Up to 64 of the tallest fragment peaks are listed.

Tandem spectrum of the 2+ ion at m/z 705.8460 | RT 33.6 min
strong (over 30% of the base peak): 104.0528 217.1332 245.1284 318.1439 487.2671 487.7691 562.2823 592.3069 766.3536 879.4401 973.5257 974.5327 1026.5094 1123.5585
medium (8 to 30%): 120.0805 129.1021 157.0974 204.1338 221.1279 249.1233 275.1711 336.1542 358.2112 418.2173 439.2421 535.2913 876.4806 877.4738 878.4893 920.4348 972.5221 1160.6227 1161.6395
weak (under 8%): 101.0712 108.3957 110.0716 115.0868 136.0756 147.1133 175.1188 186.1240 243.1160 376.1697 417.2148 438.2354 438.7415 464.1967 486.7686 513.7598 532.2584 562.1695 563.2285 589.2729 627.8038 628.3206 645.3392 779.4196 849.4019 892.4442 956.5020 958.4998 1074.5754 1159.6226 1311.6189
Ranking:
#1 VGMPFIC[+71.0371]GPYAGK (prob. 90%)
Elemental formula: C65H99N15O16S2; Theoretical neutral mass: 1409.6836 Da; Error: -4.3 ppm; Share of listed intensity explained: 58%; Bonds covered: 12 of 12; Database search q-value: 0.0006
Fragment ions: 104.0528 -> immonium M, 120.0805 -> immonium F, 129.1021 -> a2, 136.0756 -> immonium Y, 147.1133 -> y1, 157.0974 -> b2, 186.1240 -> y2-H2O, 204.1338 -> y2, 217.1332 -> internal PF-CO, 245.1284 -> internal PF, 275.1711 -> y3, 318.1439 -> internal GPY, 358.2112 -> internal PFI, 376.1697 -> internal MPF, 438.2354 -> y4, 513.7598 -> y9++, 532.2584 -> b5, 535.2913 -> y5, 562.2823 -> y10++, 592.3069 -> y6, 627.8038 -> y11++, 645.3392 -> b6, 766.3536 -> y7, 879.4401 -> y8, 1026.5094 -> y9, 1123.5585 -> y10, 1311.6189 -> y12

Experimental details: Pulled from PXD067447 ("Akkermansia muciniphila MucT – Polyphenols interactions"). Species: Akkermansia muciniphila ATCC BAA-835. Proteolysis was carried out with trypsin. The mass spectrometer used was Orbitrap Exploris 480, with HCD as the fragmentation method.